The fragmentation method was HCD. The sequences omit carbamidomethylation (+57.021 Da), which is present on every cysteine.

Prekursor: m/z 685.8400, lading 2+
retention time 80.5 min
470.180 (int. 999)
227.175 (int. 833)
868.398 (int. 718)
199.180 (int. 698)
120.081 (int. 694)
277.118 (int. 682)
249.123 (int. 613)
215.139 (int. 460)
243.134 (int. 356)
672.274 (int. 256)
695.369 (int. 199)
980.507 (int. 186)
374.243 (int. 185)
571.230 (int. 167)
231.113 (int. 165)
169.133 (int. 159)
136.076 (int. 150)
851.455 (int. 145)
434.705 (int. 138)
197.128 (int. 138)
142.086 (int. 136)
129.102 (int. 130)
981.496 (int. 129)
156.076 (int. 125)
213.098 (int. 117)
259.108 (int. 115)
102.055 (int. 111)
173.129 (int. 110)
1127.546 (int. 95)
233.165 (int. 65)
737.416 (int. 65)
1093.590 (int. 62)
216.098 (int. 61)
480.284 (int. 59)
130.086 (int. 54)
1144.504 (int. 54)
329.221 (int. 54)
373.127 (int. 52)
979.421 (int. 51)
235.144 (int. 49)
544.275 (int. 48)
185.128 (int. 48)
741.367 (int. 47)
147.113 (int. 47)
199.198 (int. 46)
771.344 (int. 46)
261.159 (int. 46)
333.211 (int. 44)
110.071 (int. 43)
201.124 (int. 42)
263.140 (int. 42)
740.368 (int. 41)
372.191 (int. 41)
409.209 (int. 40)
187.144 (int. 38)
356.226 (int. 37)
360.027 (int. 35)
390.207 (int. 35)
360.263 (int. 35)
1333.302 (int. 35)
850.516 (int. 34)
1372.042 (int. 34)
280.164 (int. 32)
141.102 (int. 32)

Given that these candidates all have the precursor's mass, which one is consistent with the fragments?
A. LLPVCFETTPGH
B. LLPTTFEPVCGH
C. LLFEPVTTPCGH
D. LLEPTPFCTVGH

LLFEPVTTPCGH, labeled C. Matches (b and y ions) = 4 for A, 5 for B, 12 for C and 4 for D.

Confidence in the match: strong
Fragment annotation: 470.180 (y(4)); 227.175 (b(2)); 868.398 (y(8)); 199.180 (a(2)); 120.081 (F immonium); 277.118 (internal-FE); 249.123 (internal-FE-CO); 672.274 (y(6)); 374.243 (b(3)); 571.230 (y(5)); 169.133 (internal-PV-CO); 434.705 (y(8)²⁺); 197.128 (internal-PV); 156.076 (y(1)); 213.098 (y(2)); 259.108 (internal-FE-H2O); 102.055 (E immonium); 173.129 (internal-VT-CO); 233.165 (internal-LF-CO); 1144.504 (y(10)); 373.127 (y(3)); 979.421 (y(9)-H2O); 771.344 (y(7)); 261.159 (internal-LF); 110.071 (H immonium); 201.124 (internal-VT)